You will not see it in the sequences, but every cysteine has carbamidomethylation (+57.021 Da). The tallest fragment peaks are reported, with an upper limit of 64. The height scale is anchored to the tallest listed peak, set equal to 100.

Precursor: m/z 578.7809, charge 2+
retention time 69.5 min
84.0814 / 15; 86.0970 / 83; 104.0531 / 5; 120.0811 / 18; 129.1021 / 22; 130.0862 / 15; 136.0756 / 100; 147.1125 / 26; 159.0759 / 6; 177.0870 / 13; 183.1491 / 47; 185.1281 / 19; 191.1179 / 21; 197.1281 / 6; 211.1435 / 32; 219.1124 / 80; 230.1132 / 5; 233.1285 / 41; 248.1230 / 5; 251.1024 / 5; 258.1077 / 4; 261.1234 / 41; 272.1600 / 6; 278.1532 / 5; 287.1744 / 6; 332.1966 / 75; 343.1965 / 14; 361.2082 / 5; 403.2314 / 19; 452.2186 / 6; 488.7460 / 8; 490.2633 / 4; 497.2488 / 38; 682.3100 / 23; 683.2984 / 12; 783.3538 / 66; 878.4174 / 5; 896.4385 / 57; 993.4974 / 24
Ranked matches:
1. YPLTTESSMK (99%)
PTMs: none
Molecular formula: C50H81N11O18S
Calculated mass: 1155.5482 Da
Precursor mass error: -0.8 ppm
Matched intensity: 66%
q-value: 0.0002
Residues whose order the peaks leave open: T5-E6
Identified fragments:
84.0814  Imm-K-NH3
86.0970  Imm-L/I
104.0531  Imm-M
129.1021  y1-H2O
130.0862  y1-NH3
136.0756  Imm-Y
147.1125  y1
183.1491  PL-CO internal
211.1435  PL internal
233.1285  a2
261.1234  b2
278.1532  y2
452.2186  y4
497.2488  y9²⁺
682.3100  y6
783.3538  y7
896.4385  y8
993.4974  y9

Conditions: The sample: organism: Thalassiosira pseudonana; strain: CCMP1335; material: whole cells; treatment: zinc added (no cobalt); time: log phase; medium: EDTA-buffered trace metal seawater medium. Protein cleavage by trypsin. Instrument | Q Exactive.